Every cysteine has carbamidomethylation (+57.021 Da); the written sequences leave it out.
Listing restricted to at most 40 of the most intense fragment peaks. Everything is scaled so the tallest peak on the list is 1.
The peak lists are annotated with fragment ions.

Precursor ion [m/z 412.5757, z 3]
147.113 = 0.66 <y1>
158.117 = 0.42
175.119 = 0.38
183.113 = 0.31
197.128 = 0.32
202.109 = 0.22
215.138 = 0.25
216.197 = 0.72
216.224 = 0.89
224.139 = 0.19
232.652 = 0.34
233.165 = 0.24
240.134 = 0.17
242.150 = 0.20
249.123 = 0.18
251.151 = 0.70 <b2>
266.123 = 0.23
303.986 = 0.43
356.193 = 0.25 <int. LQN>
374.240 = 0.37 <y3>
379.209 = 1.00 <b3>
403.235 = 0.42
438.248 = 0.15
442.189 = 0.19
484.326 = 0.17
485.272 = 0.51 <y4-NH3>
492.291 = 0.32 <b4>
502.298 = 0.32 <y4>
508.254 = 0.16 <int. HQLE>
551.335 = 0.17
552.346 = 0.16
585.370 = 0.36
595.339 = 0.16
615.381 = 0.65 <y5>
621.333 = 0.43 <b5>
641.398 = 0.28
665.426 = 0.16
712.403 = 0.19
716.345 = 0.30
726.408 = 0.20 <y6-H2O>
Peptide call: IHQLELQNIK
Est. probability: 99%
Modifications: none
Calculated mass: 1234.7034 Da
Explained intensity: 40%
Cleavages seen: 7 of 9
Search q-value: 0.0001
From protein: A-kinase anchoring protein 9 (AKAP9, A0A3Q1MK49)
Location: 1315-1324
Species: Bos taurus
Residues whose order the peaks leave open: I1-H2, N8-I9

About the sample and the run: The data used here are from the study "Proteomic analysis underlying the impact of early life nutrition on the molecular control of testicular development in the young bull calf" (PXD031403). The sample was sourced from Bos taurus. Proteins were subjected to digestion with trypsin. Fragment spectra were generated by HCD and measured on Q Exactive.